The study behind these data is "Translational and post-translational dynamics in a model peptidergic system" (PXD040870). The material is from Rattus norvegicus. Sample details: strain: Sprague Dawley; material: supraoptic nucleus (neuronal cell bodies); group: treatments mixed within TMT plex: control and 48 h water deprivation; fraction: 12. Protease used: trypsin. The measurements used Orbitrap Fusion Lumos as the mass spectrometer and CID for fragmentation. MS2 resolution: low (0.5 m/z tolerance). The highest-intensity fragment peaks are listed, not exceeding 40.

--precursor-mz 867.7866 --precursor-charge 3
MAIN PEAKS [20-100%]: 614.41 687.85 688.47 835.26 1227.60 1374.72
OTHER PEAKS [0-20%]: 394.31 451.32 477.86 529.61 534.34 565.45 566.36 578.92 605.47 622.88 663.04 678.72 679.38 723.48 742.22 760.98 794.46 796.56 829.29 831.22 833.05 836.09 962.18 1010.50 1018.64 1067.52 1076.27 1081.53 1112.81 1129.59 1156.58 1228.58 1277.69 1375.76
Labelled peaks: 451.32 = y1; 566.36 = y2; 679.38 = y3; 794.46 = y4; 1010.50 = y6; 1081.53 = y7; 1277.69 = y9; 1374.72 = y10; 687.85 = y10²⁺; 723.48 = y11²⁺; 1156.58 = b7; 578.92 = b7²⁺; 1227.60 = b8; 760.98 = b11²⁺; 796.56 = b12²⁺; 962.18 = b15²⁺; 1018.64 = b16²⁺; 1076.27 = b17²⁺; 678.72 = y10-H2O²⁺; 394.31 = b4-H3PO4²⁺; 1129.59 = b8-H3PO4; 565.45 = b8-H3PO4²⁺; 835.26 = parent-H3PO4³⁺; 1228.58 = b8 isotope; 1375.76 = y10 isotope
Rank 1: [TMTpro]-RQS[Phospho]ESIAAPPVASEDIDK[TMTpro] [fair, 75%]; alternatively [TMTpro]-RQSES[Phospho]IAAPPVASEDIDK[TMTpro] [speculative, 15%]
The site of the modification is ambiguous.
Organism: Rattus norvegicus